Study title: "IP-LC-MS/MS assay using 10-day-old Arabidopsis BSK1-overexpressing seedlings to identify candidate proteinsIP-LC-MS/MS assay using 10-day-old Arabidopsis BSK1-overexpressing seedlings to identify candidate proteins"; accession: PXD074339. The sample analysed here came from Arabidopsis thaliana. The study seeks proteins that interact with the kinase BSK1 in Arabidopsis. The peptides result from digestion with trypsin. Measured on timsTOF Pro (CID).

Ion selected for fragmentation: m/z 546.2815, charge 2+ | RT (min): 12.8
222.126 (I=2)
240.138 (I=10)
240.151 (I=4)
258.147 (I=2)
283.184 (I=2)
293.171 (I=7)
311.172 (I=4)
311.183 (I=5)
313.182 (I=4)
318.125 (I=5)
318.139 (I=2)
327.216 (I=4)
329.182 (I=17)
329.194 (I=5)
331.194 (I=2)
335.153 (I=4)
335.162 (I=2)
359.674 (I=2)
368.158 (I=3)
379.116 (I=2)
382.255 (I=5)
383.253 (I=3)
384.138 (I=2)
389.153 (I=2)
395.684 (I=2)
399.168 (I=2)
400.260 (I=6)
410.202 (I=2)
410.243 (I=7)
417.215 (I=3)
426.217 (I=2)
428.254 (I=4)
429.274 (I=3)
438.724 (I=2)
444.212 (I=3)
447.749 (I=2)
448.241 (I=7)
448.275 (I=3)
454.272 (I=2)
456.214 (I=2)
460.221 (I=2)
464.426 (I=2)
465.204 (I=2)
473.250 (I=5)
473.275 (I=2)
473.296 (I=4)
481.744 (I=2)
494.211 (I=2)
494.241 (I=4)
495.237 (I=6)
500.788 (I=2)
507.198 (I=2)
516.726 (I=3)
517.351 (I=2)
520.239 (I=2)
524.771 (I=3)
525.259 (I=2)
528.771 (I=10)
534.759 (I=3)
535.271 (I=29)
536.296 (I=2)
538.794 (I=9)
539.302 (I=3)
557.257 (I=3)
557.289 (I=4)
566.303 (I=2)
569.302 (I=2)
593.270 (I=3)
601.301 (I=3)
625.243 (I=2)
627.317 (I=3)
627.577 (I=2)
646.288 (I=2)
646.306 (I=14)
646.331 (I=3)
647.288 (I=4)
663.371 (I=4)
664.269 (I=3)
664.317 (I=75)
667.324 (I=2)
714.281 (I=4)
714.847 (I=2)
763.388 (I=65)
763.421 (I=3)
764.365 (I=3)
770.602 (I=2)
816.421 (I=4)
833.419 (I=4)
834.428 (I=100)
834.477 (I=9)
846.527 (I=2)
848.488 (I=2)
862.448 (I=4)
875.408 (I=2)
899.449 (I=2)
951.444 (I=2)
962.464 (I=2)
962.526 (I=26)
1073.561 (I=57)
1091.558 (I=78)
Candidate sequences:
* EKAVESLC[+57.0215]R, probability 99%
Precursor error: +4.0 ppm
Measured neutral mass: 1090.548 Da
Stretches of unproven order: C8-R9
Peak annotations:
335.15  y2
448.24  y3
535.27  y4
664.32  y5
763.39  y6
834.43  y7
962.53  y8
258.15  b2
329.18  b3
428.25  b4
557.29  b5
318.13  y2-NH3
646.31  y5-H2O
647.29  y5-NH3
816.42  y7-H2O
473.25  y8-NH3(2+)
240.14  b2-H2O
311.17  b3-H2O
410.24  b4-H2O
627.32  b6-NH3
899.45  b8-H2O
400.26  a4
1091.56  precursor